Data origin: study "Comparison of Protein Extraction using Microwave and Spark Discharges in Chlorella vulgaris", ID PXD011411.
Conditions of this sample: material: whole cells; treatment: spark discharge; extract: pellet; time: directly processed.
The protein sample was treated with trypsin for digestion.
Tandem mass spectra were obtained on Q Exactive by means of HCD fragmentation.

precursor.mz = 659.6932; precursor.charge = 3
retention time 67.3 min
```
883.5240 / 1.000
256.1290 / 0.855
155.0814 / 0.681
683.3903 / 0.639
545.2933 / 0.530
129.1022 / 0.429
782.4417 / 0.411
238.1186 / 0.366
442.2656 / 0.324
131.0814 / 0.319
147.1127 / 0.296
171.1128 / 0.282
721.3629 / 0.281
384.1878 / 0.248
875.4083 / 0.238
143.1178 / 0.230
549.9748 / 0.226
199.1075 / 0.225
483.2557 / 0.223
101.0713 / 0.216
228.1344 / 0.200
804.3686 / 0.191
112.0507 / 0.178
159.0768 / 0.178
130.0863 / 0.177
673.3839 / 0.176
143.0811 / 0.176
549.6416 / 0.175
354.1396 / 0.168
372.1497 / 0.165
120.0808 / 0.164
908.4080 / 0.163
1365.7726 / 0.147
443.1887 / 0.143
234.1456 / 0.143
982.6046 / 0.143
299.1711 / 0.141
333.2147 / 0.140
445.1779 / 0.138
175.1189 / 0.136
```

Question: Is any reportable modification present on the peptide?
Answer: No modifications to list.

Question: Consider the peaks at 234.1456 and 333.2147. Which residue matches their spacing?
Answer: Observed difference: 99.0691. Matching residue: valine (V). Residue mass: 99.0684.

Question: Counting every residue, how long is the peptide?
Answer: Its length is 20 residues.

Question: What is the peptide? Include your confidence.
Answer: SAPGTPTPSAQVPIKPDVSK (very strong)

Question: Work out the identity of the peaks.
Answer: {"147.11": "y1 +K", "234.15": "y2 +S", "333.21": "y3 +V", "545.29": "y5 +PD", "673.38": "y6 +K", "883.52": "y8 +PI", "442.27": "y8^2", "1365.77": "y13", "683.39": "y13^2", "782.44": "y15^2 +PT", "159.08": "b2 +SA", "256.13": "b3 +P", "129.10": "y1-H2O", "130.09": "y1-NH3", "238.12": "b3-H2O", "131.08": "a2", "228.13": "a3", "155.08": "int. PG", "171.11": "int. TP-CO", "199.11": "int. TP", "299.17": "int. AQV", "384.19": "int. PSAQ", "483.26": "int. PSAQV", "101.07": "Imm-Q"}

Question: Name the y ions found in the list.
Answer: y1, y2, y3, y5, y6, y8, y13 and y15.